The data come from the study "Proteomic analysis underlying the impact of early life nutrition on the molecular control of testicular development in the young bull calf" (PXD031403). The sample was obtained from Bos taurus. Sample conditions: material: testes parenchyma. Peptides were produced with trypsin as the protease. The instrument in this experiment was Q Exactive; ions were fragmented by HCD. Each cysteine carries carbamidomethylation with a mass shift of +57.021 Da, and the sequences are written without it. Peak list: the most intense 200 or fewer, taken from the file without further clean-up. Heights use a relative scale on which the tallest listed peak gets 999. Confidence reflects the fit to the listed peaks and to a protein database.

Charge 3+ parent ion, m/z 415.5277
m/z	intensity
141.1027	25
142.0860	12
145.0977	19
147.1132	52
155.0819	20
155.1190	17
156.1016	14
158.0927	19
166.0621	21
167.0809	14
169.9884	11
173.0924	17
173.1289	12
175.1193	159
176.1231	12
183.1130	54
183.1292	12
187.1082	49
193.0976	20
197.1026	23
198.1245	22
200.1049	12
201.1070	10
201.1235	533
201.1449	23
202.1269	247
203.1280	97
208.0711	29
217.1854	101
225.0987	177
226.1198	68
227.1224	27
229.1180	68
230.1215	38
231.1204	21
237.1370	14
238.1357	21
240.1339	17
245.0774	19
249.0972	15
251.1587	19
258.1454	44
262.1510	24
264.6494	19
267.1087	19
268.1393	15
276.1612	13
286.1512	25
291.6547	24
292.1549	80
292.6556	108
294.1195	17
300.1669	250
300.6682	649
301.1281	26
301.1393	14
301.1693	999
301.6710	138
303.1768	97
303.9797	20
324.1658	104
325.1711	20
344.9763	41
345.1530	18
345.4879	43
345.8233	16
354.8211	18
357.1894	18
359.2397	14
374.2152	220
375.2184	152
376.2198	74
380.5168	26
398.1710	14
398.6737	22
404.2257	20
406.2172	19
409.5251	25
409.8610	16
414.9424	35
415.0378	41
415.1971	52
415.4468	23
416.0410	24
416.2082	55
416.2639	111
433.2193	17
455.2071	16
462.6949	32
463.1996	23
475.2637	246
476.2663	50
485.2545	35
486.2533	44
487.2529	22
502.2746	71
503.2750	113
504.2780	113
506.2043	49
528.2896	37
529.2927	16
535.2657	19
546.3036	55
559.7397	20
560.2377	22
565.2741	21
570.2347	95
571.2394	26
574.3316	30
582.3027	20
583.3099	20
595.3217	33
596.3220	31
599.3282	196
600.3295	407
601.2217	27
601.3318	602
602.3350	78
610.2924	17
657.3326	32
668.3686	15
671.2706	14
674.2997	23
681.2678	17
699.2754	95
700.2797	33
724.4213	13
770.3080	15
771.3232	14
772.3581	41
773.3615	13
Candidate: SHVMDEATAQR
Posterior probability: 99%
Monoisotopic mass: 1243.5615 Da
Cleavages seen: 9 of 10
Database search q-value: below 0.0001
Protein match: Plectin (PLEC, A0A3Q1MRS3)
Residues: 4065-4075
Stretches of unproven order: S1-H2
Explained peaks:
475.2637  y4
374.2152  y3
225.0987  b2
175.1193  y1
324.1658  b3
303.1768  y2
699.2754  b6
570.2347  b5
546.3036  y5
476.2663  y4 iso1
772.3581  y7-H2O
528.2896  y5-H2O
700.2797  b6 iso1
462.6949  b9-H2O 2+
657.3326  y6-H2O
571.2394  b5 iso1
409.5251  precursor-H2O 3+
286.1512  y2-NH3
197.1026  a2
463.1996  b9-H2O 2+ iso1
238.1357  y4 2+
325.1711  b3 iso1
264.6494  y5-H2O 2+
158.0927  y1-NH3
357.1894  y3-NH3
681.2678  b6-H2O
455.2071  b4
529.2927  y5-H2O iso1
409.8610  precursor-H2O 3+ iso1
770.3080  b7
773.3615  y7-H2O iso1
176.1231  y1 iso1